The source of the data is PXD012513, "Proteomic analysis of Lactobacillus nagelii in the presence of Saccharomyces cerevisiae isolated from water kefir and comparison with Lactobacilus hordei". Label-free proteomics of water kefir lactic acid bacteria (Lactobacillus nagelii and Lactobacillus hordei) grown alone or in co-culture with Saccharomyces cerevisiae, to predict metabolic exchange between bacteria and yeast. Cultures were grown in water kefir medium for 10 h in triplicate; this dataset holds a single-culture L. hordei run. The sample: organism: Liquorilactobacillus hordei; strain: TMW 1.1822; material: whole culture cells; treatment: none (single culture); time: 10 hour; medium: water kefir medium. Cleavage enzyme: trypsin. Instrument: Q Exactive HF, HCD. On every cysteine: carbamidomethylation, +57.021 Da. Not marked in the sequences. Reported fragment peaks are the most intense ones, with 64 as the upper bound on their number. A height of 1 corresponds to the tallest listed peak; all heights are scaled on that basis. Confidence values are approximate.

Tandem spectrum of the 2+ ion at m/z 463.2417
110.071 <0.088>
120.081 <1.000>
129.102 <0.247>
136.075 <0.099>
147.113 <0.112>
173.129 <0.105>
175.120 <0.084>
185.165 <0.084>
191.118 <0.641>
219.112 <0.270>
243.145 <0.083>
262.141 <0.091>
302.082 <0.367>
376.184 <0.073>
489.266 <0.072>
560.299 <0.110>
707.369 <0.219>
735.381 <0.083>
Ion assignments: 262.141 -> y2 +KD | 376.184 -> y3 +N | 489.266 -> y4 +I | 560.299 -> y5 +A | 707.369 -> y6 +F | 219.112 -> b2 +AF | 191.118 -> a2 | 243.145 -> NK internal | 120.081 -> imm F
Candidates:
  AFFAINKD (0.99)
Formula: C44H64N10O12
Theoretical neutral mass: 924.4705 Da
Precursor error: -1.8 ppm
Explained intensity: 67%
Bond coverage: 5 of 7
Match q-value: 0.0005
From protein: ECF transporter S component (BSQ49_00145, A0A3S6QLP2)
Protein positions: 176-183
Organism: Liquorilactobacillus hordei
Precursor neutral mass: 924.469 Da